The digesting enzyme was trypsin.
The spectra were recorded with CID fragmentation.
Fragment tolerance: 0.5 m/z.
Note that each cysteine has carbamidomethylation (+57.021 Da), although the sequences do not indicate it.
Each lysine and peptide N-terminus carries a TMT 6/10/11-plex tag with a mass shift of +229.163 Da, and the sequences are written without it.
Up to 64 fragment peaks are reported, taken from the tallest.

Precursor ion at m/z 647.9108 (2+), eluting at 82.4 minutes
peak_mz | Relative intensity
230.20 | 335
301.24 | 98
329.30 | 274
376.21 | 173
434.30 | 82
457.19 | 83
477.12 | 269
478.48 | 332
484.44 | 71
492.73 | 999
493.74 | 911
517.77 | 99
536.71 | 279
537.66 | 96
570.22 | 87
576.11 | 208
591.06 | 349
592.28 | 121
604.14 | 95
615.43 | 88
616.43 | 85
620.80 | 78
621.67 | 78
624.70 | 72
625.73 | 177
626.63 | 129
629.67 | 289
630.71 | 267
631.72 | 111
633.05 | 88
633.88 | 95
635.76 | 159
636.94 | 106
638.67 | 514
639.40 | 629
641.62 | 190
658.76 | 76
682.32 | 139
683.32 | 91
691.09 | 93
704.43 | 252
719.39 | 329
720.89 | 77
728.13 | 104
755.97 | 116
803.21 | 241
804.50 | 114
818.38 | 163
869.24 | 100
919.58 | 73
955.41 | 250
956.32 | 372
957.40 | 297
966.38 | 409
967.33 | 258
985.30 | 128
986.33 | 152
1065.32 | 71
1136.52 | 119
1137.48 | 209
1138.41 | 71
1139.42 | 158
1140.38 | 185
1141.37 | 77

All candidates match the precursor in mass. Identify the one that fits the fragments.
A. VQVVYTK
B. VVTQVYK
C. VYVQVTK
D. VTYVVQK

Which one? C, VYVQVTK.

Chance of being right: 0.99
Ions assigned: 301.24 [a1], 329.30 [b1], 376.21 [y1], 477.12 [y2], 576.11 [y3], 591.06 [b3], 638.67 [precursor-H2O++], 704.43 [y4], 719.39 [b4], 803.21 [y5], 818.38 [b5], 919.58 [b6], 966.38 [y6], 967.33 [y6 isotope]